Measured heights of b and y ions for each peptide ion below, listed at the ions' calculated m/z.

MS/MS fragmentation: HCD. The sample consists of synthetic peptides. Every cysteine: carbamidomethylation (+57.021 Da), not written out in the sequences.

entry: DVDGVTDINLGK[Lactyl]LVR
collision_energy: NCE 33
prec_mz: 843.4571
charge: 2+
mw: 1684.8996
mz_array: [175.119, 215.103, 274.187, 330.130, 387.151, 387.271, 486.219, 587.388, 644.409, 757.493, 871.536, 984.620, 1099.647, 1200.695, 1299.763, 1356.785, 1471.812]
intensity_array: [25, 27, 4, 8, 32, 8, 4, 5, 26, 15, 48, 32, 32, 100, 6, 9, 10]
label: ["y1", "b2", "y2", "b3", "b4", "y3", "b5", "y4", "y5", "y6", "y7", "y8", "y9", "y10", "y11", "y12", "y13"]

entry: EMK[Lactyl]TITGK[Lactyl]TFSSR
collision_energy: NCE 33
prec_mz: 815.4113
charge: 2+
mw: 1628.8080
mz_array: [175.119, 261.090, 262.151, 349.183, 461.206, 496.251, 562.254, 597.299, 675.338, 797.415, 854.437, 955.484, 1068.568, 1169.616, 1369.732]
intensity_array: [13, 3, 6, 10, 20, 9, 2, 15, 2, 10, 52, 100, 50, 74, 13]
label: ["y1", "b2", "y2", "y3", "b3", "y4", "b4", "y5", "b5", "y6", "y7", "y8", "y9", "y10", "y11"]

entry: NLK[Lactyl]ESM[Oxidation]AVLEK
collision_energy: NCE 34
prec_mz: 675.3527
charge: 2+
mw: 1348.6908
mz_array: [147.113, 228.134, 276.155, 389.239, 428.250, 488.308, 559.345, 561.789, 793.412, 922.455, 1122.571]
intensity_array: [100, 33, 31, 60, 71, 28, 27, 17, 68, 92, 75]
label: ["y1", "b2", "y2", "y3", "b3", "y4", "y5", "y9²⁺", "y7", "y8", "y9"]

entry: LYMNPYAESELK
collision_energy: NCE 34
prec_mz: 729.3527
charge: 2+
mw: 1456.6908
mz_array: [147.113, 260.197, 277.155, 389.239, 408.195, 468.737, 476.271, 522.238, 605.314, 676.351, 839.415, 936.467, 1050.510, 1181.551, 1344.614]
intensity_array: [12, 14, 57, 4, 4, 19, 19, 3, 14, 28, 16, 100, 30, 27, 5]
label: ["y1", "y2", "b2", "y3", "b3", "y8²⁺", "y4", "b4", "y5", "y6", "y7", "y8", "y9", "y10", "y11"]

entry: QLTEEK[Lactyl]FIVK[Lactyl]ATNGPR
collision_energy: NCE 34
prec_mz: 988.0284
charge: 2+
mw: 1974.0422
mz_array: [175.119, 242.150, 272.172, 329.193, 343.198, 443.236, 472.240, 544.284, 601.283, 615.321, 801.399, 815.437, 914.505, 948.467, 1027.589, 1061.551, 1174.658, 1374.774, 1503.817, 1632.859, 1733.907]
intensity_array: [13, 17, 6, 12, 9, 7, 5, 19, 7, 42, 3, 70, 91, 4, 79, 6, 100, 46, 28, 31, 31]
label: ["y1", "b2", "y2", "y3", "b3", "y4", "b4", "y5", "b5", "y6", "b6", "y7", "y8", "b7", "y9", "b8", "y10", "y11", "y12", "y13", "y14"]

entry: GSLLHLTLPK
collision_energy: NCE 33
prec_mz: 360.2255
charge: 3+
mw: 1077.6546
mz_array: [145.061, 147.113, 244.166, 354.724, 357.250, 458.297, 508.288, 571.381, 708.440]
intensity_array: [19, 98, 100, 48, 11, 17, 7, 25, 13]
label: ["b2", "y1", "y2", "y6²⁺", "y3", "y4", "b5", "y5", "y6"]

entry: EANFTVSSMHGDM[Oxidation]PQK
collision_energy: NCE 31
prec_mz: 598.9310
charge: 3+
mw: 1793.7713
mz_array: [147.113, 201.087, 275.171, 315.130, 317.647, 346.158, 372.224, 414.687, 462.198, 480.207, 519.260, 523.723, 563.246, 567.239, 616.774, 634.286, 667.297, 691.308, 740.832, 797.853, 828.367, 833.372, 836.378, 959.407, 1046.439, 1133.471, 1232.540, 1333.588]
intensity_array: [100, 27, 37, 16, 1, 6, 17, 38, 8, 36, 18, 19, 3, 82, 62, 4, 76, 32, 28, 5, 35, 2, 7, 4, 9, 18, 3, 1]
label: ["y1", "b2", "y2", "b3", "y5²⁺", "y6²⁺", "y3", "y7²⁺", "b4", "y8²⁺", "y4", "y9²⁺", "b5", "y10²⁺", "y11²⁺", "y5", "y12²⁺", "y6", "y13²⁺", "y14²⁺", "y7", "y15²⁺", "b8", "y8", "y9", "y10", "y11", "y12"]

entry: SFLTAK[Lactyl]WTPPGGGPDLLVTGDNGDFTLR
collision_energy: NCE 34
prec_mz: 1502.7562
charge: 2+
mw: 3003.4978
mz_array: [175.119, 235.108, 288.203, 536.319, 822.410, 994.459, 999.500, 1095.506, 1420.743, 1803.887, 1997.993]
intensity_array: [38, 19, 30, 45, 59, 26, 100, 51, 28, 27, 51]
label: ["y1", "b2", "y2", "y4", "y7", "y9", "y20²⁺", "y10", "y13", "y18", "y20"]